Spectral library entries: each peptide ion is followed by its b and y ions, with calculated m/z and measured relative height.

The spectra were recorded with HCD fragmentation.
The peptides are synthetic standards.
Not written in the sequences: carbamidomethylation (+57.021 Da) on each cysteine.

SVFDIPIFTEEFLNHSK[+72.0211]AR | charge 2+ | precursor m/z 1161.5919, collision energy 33
175.119[311] y1
187.108[601] b2
246.156[60] y2
334.176[93] b3
449.203[439] b4
533.304[121] y4
670.363[149] y5
775.884[127] y12^2
784.406[131] y6
880.952[375] y14^2
897.490[152] y7
1044.558[189] y8
1173.601[225] y9
1302.644[216] y10
1403.691[257] y11
1550.760[381] y12
1663.844[113] y13
1760.897[999] y14

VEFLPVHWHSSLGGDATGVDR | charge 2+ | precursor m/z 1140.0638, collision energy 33
175.119[440] y1
229.118[981] b2
290.146[59] y2
376.187[702] b3
446.236[77] y4
489.271[100] b4
547.283[67] y5
586.324[60] b5
618.321[879] y6
636.302[35] y13^2
685.392[52] b6
729.342[42] y14^2
733.348[39] y7
790.369[62] y8
797.871[201] y15^2
822.451[172] b7
847.390[285] y9
847.406[285] y16^2
895.932[248] y17^2
952.474[38] y18^2
960.474[131] y10
1008.530[66] b8
1047.506[215] y11
1134.539[692] y12
1145.589[47] b9
1271.597[999] y13
1457.677[583] y14
1594.736[196] y15
1661.807[36] b15
1693.804[67] y16
1790.857[276] y17

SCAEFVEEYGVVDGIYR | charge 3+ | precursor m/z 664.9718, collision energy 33
175.119[205] y1
248.070[145] b2
312.161[44] y5^2
319.107[62] b3
338.182[130] y2
361.695[20] y6^2
448.150[160] b4
451.266[66] y3
508.288[899] y4
595.218[179] b5
623.315[696] y5
694.286[122] b6
722.383[999] y6
821.452[211] y7
823.329[119] b7
878.473[810] y8
952.372[153] b8
1041.536[215] y9
1170.579[90] y10
1172.456[35] b10
1299.622[51] y11

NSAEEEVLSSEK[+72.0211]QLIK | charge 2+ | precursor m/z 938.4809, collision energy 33
147.113[292] y1
202.082[443] b2
260.197[220] y2
273.119[320] b3
373.281[139] y3
402.162[257] b4
501.340[176] y4
531.205[189] b5
660.247[255] b6
701.456[228] y5
759.316[84] b7
917.530[309] y7
1004.562[945] y8
1117.646[999] y9
1216.715[397] y10
1345.757[201] y11
1474.800[287] y12
1603.843[115] y13